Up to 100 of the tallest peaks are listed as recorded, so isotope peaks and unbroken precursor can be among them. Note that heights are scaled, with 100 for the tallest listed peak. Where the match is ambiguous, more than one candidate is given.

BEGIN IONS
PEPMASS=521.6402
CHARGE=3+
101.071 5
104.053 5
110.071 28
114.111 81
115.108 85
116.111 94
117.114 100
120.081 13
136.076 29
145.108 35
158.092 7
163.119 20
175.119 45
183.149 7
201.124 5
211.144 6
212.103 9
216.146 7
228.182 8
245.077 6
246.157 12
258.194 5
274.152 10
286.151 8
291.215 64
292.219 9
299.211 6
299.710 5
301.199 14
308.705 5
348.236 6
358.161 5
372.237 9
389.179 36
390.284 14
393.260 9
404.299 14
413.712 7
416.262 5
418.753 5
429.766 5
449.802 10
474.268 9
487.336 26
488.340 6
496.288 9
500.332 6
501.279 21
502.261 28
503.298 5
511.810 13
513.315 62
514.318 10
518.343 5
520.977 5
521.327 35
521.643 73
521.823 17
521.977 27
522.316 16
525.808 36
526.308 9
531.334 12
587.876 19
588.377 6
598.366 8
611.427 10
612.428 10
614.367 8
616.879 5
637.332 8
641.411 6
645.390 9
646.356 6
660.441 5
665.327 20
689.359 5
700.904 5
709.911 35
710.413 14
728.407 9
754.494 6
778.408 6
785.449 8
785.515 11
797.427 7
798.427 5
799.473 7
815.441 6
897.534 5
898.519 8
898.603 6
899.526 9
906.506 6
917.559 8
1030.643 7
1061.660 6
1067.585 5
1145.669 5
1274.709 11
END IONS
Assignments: y1 (175.12), y3 (416.26), y4 (513.32), y5 (785.52), y5^2+ (393.26), y6 (898.60), y6^2+ (449.80), y7 (1061.66), y7^2+ (531.33), y8^2+ (587.88), y9^2+ (645.39), b1 (274.15), b2 (389.18), b3 (502.26), b4 (665.33), b5 (778.41), b6^2+ (525.81), y1-NH3 (158.09), y2-NH3 (286.15), y4-NH3 (496.29), a1 (246.16), a3 (474.27), a4 (637.33), precursor^3+ (521.64), imm. Q (101.07), imm. Y (136.08), intact tag (145.11), tag reporter (114.11), tag reporter (115.11), tag reporter (116.11), tag reporter (117.11), y4 isotope (514.32), precursor^3+ isotope (521.98), precursor^3+ 2nd isotope (522.32), b6^2+ isotope (526.31), y8^2+ isotope (588.38)
Shortlist:
1. [iTRAQ4plex]-EDLYLK[iTRAQ4plex]PIQR [near certain, 99%]
PTMs: an iTRAQ 4-plex tag on the N-terminus and an iTRAQ 4-plex tag on K6
Precursor mass error: -5.4 ppm
Bonds covered: 8 of 9
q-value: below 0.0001
Protein: Elongation factor 2 (Eef2, P58252)
Taxon: Mus musculus
Residues whose order the peaks leave open: I8-Q9

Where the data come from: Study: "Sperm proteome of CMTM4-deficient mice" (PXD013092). Organism(s): Mus musculus. Sample conditions: material: sperm; itraq mix: Cmtm4 knockout and wild type. Protease used: trypsin. Tandem mass spectra were obtained on Q Exactive.